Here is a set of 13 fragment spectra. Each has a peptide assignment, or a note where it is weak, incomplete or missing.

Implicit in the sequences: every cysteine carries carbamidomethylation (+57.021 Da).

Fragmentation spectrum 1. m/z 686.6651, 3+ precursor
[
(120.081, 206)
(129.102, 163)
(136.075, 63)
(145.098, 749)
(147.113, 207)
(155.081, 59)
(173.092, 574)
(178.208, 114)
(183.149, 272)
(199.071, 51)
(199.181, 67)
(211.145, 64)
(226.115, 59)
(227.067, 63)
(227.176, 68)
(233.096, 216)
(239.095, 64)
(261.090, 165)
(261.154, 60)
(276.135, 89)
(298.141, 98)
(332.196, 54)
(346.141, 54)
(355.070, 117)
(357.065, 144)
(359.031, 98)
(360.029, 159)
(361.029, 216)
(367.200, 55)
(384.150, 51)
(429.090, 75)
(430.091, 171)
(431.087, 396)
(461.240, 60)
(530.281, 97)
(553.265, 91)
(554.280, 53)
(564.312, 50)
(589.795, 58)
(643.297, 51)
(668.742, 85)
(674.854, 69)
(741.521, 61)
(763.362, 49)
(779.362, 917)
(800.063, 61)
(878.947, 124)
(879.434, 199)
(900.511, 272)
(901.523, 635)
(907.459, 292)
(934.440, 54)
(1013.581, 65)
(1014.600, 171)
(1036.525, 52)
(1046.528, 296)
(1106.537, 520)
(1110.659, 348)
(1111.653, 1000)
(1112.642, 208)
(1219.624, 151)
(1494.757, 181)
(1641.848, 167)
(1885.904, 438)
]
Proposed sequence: not identified

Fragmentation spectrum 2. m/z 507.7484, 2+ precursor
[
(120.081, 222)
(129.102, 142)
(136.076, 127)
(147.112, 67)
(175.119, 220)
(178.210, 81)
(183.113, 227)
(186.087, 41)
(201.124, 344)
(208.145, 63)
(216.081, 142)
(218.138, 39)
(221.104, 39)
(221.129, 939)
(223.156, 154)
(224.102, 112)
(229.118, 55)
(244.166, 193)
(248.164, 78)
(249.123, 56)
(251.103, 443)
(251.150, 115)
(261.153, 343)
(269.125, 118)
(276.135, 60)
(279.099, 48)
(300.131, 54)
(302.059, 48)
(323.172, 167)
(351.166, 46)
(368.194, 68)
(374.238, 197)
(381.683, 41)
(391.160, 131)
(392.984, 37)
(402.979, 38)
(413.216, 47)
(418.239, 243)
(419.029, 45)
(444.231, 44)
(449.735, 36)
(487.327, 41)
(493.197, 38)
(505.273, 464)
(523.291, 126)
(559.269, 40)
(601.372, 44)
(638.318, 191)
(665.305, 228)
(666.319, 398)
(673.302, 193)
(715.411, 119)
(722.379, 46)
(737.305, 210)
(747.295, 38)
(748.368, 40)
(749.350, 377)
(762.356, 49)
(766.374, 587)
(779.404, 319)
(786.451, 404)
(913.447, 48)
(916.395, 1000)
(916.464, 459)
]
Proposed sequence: TFQDFQTK (prob. 0.95)
Interpreted peaks: [(120.081, "immonium F"), (129.102, "y1-H2O"), (147.112, "y1"), (221.129, "a2"), (248.164, "y2"), (249.123, "b2"), (391.160, "FQD internal"), (505.273, "y4-H2O"), (523.291, "y4"), (638.318, "y5"), (748.368, "y6-H2O"), (749.350, "y6-NH3"), (766.374, "y6"), (913.447, "y7")]

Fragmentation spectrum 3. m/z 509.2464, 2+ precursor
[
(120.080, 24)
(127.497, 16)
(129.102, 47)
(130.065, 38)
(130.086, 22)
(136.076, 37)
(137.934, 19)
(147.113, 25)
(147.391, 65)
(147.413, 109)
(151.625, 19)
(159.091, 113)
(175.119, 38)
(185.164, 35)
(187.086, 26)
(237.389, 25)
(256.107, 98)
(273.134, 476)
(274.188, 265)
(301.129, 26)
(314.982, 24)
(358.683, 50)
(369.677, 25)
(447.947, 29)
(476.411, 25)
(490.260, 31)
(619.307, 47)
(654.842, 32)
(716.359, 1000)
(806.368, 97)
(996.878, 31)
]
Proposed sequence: unidentified

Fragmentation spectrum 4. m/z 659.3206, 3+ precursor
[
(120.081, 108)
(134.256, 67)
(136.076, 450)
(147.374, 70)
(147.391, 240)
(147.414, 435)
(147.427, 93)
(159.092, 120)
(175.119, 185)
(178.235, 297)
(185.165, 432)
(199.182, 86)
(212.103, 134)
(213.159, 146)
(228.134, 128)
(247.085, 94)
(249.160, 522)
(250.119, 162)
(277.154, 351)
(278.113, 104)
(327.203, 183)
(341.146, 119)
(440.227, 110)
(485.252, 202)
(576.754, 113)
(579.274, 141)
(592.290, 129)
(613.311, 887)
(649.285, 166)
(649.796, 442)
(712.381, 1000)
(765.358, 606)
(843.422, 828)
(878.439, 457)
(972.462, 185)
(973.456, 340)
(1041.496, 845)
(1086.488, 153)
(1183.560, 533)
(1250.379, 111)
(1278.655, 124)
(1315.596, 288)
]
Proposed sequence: none found

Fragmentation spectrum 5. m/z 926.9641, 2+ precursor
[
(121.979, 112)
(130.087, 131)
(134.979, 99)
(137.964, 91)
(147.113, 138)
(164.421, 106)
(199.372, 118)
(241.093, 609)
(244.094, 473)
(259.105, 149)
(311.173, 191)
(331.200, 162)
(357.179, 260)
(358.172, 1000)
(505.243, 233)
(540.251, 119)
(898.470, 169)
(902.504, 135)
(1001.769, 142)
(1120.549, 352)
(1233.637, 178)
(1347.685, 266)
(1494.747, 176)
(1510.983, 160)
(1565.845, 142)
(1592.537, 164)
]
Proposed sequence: unknown

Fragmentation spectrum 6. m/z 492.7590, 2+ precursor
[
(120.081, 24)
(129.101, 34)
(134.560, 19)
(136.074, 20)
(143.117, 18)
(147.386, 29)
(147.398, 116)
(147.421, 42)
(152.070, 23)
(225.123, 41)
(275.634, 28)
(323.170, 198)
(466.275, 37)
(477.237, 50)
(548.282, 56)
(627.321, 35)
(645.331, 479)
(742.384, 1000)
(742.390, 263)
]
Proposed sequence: (+42.01)-SLPPASGTGR (prob. 0.90)
Interpreted peaks: [(225.123, "b2-H2O"), (323.170, "y7²⁺"), (477.237, "y5"), (548.282, "y6"), (627.321, "y7-H2O"), (645.331, "y7"), (742.384, "y8")]

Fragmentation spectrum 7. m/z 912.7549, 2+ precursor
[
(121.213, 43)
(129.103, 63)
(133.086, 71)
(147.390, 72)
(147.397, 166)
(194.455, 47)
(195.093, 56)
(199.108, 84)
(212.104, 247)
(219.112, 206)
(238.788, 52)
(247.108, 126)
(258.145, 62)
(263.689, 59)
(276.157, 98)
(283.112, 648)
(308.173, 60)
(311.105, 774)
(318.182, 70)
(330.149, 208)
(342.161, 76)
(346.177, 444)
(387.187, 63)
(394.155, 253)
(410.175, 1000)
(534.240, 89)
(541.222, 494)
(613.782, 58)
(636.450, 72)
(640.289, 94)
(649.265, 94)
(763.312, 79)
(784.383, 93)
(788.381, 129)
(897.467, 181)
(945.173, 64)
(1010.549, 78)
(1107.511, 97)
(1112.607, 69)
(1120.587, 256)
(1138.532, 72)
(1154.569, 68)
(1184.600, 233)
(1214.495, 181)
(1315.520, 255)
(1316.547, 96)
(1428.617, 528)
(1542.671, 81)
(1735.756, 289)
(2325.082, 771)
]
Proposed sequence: no reliable match

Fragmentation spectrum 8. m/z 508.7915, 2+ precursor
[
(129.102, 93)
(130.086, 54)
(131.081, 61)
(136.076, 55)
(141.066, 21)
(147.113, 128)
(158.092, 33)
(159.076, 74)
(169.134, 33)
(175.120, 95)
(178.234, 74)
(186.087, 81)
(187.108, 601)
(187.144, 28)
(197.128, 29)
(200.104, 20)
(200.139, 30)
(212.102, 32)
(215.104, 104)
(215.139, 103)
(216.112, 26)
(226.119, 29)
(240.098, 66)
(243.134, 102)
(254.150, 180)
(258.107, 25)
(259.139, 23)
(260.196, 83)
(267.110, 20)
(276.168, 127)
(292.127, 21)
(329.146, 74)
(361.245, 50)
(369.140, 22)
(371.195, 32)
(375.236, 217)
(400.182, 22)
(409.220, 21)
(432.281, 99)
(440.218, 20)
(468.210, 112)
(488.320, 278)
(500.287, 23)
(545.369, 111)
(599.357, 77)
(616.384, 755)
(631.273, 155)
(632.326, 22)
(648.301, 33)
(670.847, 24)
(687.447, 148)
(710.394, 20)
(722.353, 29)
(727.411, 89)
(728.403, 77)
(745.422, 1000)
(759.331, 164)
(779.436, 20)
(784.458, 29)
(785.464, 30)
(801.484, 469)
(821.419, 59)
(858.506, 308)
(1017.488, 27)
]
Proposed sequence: GTIEQLVTR (prob. 0.99)
Interpreted peaks: [(131.081, "a2"), (141.066, "b2-H2O"), (158.092, "y1-NH3"), (159.076, "b2"), (175.120, "y1"), (187.144, "TI-CO internal"), (197.128, "TI-H2O internal"), (215.139, "TI internal"), (240.098, "EQ-H2O internal"), (243.134, "IE internal"), (254.150, "b3-H2O"), (258.107, "EQ internal"), (259.139, "y2-NH3"), (276.168, "y2"), (371.195, "IEQ internal"), (375.236, "y3"), (488.320, "y4"), (599.357, "y5-NH3"), (616.384, "y5"), (727.411, "y6-H2O"), (745.422, "y6"), (858.506, "y7")]

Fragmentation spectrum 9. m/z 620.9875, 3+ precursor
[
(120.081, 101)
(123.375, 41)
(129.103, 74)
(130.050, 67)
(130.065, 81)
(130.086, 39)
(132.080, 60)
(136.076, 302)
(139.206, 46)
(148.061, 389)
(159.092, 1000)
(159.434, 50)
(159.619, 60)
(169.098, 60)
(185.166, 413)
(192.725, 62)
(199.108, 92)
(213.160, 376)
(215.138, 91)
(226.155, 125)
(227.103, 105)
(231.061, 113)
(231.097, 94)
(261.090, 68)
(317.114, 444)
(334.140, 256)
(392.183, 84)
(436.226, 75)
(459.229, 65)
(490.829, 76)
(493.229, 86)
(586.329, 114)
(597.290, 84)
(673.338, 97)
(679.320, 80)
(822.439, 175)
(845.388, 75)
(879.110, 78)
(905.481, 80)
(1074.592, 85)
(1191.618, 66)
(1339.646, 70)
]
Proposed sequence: unknown

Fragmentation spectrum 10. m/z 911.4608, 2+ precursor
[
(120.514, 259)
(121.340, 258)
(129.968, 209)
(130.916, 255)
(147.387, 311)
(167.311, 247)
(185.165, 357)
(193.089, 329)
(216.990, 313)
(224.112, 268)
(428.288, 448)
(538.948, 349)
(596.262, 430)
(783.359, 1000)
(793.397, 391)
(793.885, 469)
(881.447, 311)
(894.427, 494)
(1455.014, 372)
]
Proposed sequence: unassigned

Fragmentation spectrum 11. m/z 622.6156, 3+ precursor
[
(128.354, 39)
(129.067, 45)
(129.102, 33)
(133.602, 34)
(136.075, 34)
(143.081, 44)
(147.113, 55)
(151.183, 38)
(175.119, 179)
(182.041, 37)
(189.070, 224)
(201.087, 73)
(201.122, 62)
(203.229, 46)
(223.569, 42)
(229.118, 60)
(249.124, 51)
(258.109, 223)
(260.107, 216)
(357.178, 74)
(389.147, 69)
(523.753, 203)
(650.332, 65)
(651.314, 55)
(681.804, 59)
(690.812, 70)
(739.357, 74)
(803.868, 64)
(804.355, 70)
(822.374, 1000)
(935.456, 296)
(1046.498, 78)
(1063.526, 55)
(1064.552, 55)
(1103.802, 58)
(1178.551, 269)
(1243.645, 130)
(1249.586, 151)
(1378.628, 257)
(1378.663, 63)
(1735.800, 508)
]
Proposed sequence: unknown

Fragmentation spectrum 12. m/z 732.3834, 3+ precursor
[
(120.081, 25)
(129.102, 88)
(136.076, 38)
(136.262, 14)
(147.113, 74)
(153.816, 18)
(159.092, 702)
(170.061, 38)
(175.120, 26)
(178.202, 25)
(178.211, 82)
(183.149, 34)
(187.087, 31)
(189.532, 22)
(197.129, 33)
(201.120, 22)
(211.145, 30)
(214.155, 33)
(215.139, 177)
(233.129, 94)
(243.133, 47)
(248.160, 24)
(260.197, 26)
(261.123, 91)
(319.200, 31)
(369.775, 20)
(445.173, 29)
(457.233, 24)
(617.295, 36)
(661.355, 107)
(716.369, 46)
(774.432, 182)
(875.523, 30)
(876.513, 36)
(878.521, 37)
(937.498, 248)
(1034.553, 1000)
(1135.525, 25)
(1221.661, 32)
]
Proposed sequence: not identified

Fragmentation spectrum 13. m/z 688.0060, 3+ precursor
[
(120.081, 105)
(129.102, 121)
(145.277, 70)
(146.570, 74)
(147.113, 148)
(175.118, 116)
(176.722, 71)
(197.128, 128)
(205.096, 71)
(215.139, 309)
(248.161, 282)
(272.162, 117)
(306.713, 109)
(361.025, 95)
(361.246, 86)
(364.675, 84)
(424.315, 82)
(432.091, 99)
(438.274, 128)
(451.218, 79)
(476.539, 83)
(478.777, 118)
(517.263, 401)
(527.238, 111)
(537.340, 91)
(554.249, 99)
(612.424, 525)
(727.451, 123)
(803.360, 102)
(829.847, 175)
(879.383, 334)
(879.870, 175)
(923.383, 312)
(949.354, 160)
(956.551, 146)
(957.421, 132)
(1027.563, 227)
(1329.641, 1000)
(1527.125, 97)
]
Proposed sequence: unassigned

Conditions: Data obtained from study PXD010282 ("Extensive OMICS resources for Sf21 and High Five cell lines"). Species listed for the study: Spodoptera frugiperda and Trichoplusia ni. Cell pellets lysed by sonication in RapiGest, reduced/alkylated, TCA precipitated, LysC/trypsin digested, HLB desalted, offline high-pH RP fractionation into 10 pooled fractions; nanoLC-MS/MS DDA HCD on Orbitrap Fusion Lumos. The digest was prepared with trypsin. These are deconvoluted peaks, so an ion of higher charge, the precursor included, can appear at its 1+ m/z.